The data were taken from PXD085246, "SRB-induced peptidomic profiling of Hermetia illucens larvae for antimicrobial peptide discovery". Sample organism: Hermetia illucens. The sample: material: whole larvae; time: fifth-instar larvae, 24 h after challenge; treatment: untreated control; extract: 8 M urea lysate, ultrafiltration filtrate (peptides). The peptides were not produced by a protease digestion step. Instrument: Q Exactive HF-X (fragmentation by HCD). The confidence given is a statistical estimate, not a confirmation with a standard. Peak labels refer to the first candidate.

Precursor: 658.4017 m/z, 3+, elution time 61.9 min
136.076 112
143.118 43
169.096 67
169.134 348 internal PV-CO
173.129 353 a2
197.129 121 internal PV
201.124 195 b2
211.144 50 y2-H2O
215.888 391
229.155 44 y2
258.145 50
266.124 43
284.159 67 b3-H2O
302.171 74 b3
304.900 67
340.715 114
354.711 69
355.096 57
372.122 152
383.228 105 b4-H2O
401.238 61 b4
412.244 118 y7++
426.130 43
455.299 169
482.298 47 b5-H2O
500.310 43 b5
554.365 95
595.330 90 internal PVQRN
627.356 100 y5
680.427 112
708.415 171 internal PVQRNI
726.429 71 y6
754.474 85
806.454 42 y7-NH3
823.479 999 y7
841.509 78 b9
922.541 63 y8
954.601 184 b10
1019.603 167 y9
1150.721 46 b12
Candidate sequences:
#1 TVTVVKGVGIPVPVQRNIP | 99%
Elemental formula: C90H157N25O24
Calculated mass: 1972.1833 Da
Precursor error: -0.0 ppm
Matched intensity: 69%
Bond coverage: 11 of 18
Protein's organism: Hermetia illucens